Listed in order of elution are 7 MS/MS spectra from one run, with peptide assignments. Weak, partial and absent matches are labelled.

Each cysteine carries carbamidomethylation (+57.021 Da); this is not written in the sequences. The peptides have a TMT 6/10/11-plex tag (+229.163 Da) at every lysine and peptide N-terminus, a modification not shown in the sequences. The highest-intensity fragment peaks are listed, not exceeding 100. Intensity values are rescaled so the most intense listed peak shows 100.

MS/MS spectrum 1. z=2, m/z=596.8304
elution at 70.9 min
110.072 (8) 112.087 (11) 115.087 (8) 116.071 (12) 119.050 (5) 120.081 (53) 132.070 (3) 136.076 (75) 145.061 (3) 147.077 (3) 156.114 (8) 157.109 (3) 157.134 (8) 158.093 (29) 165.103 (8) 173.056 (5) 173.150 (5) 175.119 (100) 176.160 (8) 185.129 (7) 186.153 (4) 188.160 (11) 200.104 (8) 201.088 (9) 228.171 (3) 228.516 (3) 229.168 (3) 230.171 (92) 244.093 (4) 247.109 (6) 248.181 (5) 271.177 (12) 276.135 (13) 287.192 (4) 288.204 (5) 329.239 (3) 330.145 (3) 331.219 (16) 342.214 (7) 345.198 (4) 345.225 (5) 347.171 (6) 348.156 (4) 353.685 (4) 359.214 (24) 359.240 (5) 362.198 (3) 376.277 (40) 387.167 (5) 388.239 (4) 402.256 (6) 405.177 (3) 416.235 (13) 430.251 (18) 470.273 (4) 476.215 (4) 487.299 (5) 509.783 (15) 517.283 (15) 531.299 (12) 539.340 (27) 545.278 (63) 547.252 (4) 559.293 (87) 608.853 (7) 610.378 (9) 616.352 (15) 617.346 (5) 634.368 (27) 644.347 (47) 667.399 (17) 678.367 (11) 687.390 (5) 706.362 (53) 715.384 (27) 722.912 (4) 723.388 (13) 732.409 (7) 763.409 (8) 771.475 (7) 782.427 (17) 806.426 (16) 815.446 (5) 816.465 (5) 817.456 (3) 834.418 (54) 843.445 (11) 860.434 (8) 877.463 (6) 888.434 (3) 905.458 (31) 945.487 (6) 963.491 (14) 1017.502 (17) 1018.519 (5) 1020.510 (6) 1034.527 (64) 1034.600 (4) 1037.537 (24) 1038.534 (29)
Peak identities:
ion	m/z
y1	175.119
y2	288.204
y3	359.240
y4	487.299
y5	634.368
y6	763.409
b1	359.214
b2	430.251
b3	559.293
b4	706.362
b5	834.418
b6	905.458
y1-H2O	157.109
y1-NH3	158.093
y2-NH3	271.177
y3-NH3	342.214
y4-NH3	470.273
y5-NH3	617.346
b6-NH3	888.434
a1	331.219
a2	402.256
a3	531.299
a4	678.367
a5	806.426
a6	877.463
int. AEF-H2O	330.145
int. FQA	347.171
int. AEF	348.156
int. EFQ-H2O	387.167
int. EFQ	405.177
int. AEFQ	476.215
immonium R-NH3	112.087
immonium F	120.081
intact tag	230.171
Possible peptides:
#1 EAEFQALR - 0.99
Share of listed intensity explained: 47%
Taxon: Saccharomyces cerevisiae
Order not shown by the fragments: none

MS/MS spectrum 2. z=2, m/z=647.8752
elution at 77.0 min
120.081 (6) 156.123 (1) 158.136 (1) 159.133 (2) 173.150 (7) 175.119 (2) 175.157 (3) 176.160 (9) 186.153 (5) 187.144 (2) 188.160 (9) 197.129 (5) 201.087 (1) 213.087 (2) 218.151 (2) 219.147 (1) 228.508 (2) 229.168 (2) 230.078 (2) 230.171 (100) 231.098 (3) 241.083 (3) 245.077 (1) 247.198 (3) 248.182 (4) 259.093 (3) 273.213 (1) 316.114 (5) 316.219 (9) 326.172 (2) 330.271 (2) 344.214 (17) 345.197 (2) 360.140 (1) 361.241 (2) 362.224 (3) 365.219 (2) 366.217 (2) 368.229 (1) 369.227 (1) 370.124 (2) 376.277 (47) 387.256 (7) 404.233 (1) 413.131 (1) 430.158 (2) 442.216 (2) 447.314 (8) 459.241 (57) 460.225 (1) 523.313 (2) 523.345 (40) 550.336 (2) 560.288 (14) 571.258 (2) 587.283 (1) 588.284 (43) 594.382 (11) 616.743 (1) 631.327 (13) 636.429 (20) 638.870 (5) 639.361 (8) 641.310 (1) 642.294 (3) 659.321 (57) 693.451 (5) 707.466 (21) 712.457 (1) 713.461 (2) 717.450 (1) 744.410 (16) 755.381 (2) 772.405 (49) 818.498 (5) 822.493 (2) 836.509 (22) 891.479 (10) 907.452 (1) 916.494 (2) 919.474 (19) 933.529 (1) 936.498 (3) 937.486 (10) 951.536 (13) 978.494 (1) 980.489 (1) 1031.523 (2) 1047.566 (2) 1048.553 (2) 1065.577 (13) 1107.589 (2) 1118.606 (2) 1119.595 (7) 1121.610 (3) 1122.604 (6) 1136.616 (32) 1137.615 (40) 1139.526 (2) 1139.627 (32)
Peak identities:
ion	m/z
y1	376.277
y2	523.345
y3	636.429
y4	707.466
y5	836.509
y6	951.536
b1	344.214
b2	459.241
b3	588.284
b4	659.321
b5	772.405
b6	919.474
y5-H2O	818.498
y6-H2O	933.529
b2-NH3	442.216
b3-NH3	571.258
b4-H2O	641.310
b4-NH3	642.294
b5-NH3	755.381
a1	316.219
a3	560.288
a4	631.327
a5	744.410
a6	891.479
p-H2O^2	638.870
p-NH3^2	639.361
int. EA	201.087
int. DE	245.077
int. DEA	316.114
immonium F	120.081
intact tag	230.171
Possible peptides:
#1 NDEALFK - 0.99
Share of listed intensity explained: 67%
Taxon: Saccharomyces cerevisiae
Order not shown by the fragments: none

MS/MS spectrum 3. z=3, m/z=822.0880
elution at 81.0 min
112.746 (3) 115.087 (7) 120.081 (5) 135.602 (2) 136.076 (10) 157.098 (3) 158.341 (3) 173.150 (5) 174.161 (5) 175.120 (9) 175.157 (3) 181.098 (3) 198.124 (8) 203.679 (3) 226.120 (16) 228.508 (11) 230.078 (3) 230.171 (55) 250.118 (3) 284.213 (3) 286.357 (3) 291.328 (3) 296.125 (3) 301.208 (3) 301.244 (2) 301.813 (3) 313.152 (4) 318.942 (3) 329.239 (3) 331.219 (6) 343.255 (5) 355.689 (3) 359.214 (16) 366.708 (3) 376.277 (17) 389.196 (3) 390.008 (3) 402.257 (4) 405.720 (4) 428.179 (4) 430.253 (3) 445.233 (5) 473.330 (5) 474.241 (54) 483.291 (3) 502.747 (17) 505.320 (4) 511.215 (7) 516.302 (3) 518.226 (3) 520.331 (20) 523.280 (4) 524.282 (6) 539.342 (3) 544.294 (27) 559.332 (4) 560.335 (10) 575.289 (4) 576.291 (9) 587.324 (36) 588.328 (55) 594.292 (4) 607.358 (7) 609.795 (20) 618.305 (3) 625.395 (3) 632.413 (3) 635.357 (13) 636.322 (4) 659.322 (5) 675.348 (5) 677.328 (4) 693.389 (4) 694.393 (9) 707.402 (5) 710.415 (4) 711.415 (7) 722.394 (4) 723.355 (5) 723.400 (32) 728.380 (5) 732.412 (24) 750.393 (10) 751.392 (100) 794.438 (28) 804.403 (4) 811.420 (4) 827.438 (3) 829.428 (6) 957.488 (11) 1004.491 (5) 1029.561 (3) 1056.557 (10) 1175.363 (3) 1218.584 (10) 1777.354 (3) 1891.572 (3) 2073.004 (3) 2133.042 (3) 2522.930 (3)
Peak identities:
ion	m/z
y1	376.277
y3	520.331
y4	635.357
y5	732.412
y5^2	366.708
b1	359.214
b2	430.253
b3	544.294
b5	728.380
b6	829.428
b7	957.488
b8	1056.557
b6-H2O	811.420
a1	331.219
a2	402.257
a3	516.302
immonium F	120.081
intact tag	230.171
Possible peptides:
#1 EANPSTQVPQSDTFPN[Deamidated]GSK picked at isotope +1 - 0.90
Share of listed intensity explained: 25%
Taxon: Saccharomyces cerevisiae
Order not shown by the fragments: P4-S5, P9-F14, G17-S18

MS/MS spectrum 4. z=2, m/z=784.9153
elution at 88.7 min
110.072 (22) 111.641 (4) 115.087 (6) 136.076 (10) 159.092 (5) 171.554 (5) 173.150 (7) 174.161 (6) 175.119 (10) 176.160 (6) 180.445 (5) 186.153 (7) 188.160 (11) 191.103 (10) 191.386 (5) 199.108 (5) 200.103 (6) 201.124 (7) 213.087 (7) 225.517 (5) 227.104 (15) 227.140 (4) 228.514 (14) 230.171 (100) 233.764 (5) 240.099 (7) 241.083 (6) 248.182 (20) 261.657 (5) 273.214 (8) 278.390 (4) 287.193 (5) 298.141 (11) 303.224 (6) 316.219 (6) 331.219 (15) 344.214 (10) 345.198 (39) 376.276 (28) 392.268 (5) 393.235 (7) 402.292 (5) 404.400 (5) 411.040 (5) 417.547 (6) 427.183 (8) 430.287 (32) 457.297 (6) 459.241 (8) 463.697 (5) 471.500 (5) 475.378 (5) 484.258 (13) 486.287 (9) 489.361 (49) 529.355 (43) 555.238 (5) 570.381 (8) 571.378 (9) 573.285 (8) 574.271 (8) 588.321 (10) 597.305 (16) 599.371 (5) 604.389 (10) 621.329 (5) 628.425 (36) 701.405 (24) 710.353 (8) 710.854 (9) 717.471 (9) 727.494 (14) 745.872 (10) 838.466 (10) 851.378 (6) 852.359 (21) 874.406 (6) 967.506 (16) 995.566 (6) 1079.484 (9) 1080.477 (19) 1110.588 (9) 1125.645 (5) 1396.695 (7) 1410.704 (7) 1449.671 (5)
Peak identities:
ion	m/z
y1	376.276
y2	489.361
y3	604.389
y4	717.471
y6	995.566
y7	1110.588
b1	345.198
b2	459.241
b3	574.271
b5	852.359
b7	1080.477
immonium Y	136.076
intact tag	230.171
Possible peptides:
#1 N[Deamidated]NDYDLDLK - 0.65
#2 NN[Deamidated]DYDLDLK - 0.30
Too few site-determining ions to place the modification firmly.
Taxon: Saccharomyces cerevisiae

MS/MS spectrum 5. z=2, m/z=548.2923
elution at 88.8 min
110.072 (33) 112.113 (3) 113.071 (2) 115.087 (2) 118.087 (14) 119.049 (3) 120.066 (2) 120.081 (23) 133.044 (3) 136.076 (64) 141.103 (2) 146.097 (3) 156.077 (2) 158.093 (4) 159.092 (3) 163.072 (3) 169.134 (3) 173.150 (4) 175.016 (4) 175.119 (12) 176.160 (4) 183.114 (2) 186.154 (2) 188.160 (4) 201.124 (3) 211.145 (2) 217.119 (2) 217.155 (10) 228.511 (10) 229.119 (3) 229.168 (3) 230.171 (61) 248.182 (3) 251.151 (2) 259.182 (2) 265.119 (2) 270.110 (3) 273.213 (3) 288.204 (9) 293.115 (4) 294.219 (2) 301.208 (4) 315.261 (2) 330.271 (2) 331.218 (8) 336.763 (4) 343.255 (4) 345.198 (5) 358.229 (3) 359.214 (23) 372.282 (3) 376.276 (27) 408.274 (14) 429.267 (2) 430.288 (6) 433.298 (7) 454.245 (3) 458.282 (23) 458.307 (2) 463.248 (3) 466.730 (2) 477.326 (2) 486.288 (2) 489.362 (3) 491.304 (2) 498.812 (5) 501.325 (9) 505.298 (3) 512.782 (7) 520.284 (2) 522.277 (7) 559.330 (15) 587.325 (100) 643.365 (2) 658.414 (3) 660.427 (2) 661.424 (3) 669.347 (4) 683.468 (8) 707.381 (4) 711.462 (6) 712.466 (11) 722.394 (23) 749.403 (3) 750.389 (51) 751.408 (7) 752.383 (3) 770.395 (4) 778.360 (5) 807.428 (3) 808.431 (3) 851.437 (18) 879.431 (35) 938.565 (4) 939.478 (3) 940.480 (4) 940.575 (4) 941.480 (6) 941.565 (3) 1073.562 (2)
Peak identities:
ion	m/z
y1	118.087
y2	217.155
b1	359.214
b2	458.282
b3	587.325
b4	750.389
b5	879.431
a1	331.218
a2	430.288
a3	559.330
a4	722.394
a5	851.437
int. VE-CO	201.124
int. VE	229.119
int. EY-CO	265.119
int. EY	293.115
immonium Y	136.076
intact tag	230.171
Possible peptides:
#1 EVEYEVV - 0.95
Share of listed intensity explained: 54%
Order not shown by the fragments: none

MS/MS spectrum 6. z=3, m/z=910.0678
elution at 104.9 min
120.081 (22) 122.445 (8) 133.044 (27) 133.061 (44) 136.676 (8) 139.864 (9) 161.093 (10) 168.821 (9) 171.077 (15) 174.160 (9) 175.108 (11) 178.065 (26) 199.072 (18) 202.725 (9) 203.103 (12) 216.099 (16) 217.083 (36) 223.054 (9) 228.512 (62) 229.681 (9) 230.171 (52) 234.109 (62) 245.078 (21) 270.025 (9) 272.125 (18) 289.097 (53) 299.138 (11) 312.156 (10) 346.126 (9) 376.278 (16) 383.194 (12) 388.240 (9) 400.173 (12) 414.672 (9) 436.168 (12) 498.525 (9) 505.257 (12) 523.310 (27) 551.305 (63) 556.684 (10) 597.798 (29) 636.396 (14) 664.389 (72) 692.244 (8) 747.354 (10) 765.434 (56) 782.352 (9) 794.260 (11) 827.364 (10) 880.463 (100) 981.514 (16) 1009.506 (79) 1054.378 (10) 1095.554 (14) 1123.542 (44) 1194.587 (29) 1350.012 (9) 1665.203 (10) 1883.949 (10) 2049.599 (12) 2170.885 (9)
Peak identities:
ion	m/z
y1	133.061
y2	234.109
b2	388.240
b3	551.305
b4	664.389
b5	765.434
b6	880.463
b7	1009.506
b8	1123.542
b9	1194.587
y2-H2O	216.099
y2-NH3	217.083
a3	523.310
a4	636.396
a7	981.514
a8	1095.554
int. TT-CO	175.108
int. TT	203.103
int. DE	245.078
int. CQ	289.097
int. TDE	346.126
int. FCQ	436.168
immonium F	120.081
immonium C(cam)	133.044
intact tag	230.171
Possible peptides:
#1 TGYLTDENATDTCSFCQISTTN - 0.90
Share of listed intensity explained: 66%
Taxon: Saccharomyces cerevisiae
Order not shown by the fragments: T1-G2, T10-T20

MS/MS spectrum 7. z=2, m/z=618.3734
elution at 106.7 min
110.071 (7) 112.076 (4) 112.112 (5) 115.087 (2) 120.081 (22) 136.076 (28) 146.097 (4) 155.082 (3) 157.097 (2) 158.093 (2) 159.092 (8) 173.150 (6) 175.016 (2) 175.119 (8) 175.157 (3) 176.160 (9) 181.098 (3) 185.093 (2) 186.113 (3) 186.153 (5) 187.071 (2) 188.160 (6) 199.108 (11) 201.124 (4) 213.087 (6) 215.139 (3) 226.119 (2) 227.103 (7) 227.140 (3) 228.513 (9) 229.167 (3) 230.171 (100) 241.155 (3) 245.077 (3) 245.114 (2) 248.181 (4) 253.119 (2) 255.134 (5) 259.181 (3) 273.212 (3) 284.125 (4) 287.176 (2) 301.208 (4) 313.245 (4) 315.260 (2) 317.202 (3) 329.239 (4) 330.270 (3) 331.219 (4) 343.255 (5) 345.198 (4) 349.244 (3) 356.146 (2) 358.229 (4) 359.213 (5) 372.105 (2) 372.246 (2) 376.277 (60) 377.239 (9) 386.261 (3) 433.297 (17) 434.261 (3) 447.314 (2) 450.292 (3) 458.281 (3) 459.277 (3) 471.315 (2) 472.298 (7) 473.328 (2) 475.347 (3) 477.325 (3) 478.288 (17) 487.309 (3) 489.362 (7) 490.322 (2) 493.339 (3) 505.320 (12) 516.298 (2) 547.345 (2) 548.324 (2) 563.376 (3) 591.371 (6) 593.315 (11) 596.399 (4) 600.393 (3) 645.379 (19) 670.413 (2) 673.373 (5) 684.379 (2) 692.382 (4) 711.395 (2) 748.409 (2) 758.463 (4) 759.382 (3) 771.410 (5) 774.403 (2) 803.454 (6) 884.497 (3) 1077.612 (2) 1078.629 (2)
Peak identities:
ion	m/z
y1	376.277
y2	433.297
y3	548.324
y4	645.379
y5	758.463
b1	377.239
b2	478.288
b3	591.371
b5	803.454
b4-H2O	670.413
a1	349.244
a2	450.292
a3	563.376
immonium F	120.081
intact tag	230.171
Possible peptides:
#1 FTIPDGK - 0.99
Share of listed intensity explained: 43%
Taxon: Saccharomyces cerevisiae
Order not shown by the fragments: none

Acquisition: Organism of origin: Saccharomyces cerevisiae. Sample conditions: strain: BY4743 (diploid); material: isolated nuclei. Cleavage enzyme: trypsin. The peptides were measured on Q Exactive.